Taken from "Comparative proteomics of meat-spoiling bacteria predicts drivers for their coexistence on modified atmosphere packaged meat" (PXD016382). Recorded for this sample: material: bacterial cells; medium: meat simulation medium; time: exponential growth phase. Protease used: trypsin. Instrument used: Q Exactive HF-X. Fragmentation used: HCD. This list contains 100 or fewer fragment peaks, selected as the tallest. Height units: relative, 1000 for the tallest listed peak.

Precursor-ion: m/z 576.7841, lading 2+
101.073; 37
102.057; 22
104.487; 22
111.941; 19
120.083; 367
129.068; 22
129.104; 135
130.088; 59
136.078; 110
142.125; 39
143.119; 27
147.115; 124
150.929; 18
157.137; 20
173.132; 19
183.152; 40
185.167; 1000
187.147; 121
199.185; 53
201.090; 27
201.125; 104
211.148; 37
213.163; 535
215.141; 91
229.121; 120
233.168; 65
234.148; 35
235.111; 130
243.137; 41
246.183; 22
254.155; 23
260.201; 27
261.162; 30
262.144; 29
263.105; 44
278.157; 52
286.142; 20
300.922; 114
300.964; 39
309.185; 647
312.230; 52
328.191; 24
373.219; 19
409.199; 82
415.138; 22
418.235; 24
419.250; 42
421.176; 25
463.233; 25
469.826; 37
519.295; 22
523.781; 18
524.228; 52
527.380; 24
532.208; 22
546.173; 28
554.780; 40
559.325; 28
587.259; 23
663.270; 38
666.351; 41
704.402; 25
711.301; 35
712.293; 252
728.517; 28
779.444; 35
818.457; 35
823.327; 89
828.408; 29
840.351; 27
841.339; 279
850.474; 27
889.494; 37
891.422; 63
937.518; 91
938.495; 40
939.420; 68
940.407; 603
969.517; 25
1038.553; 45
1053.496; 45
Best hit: VIVEGMN[Deamidated]MMK
ID confidence: near certain
Other contenders: none close
Modifications: deamidation on N7
Error: +12.8 ppm
Matched intensity: 52%
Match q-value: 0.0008
Source protein: Large ribosomal subunit protein uL24 (rplX, A0AAW9K5I3)
Organism: Carnobacterium maltaromaticum
Order not fixed by the main ion series: G5-M6
Peak annotations:
- 102.057: immonium E
- 129.104: y1-18
- 130.088: y1-17
- 147.115: y1
- 185.167: a2
- 201.125: int(VE-28)
- 213.163: b2
- 229.121: int(VE)
- 278.157: y2
- 286.142: int(VEG)
- 312.230: b3
- 409.199: y3
- 421.176: y7^2
- 524.228: y4
- 712.293: y6
- 823.327: y7-18
- 841.339: y7
- 940.407: y8
- 1053.496: y9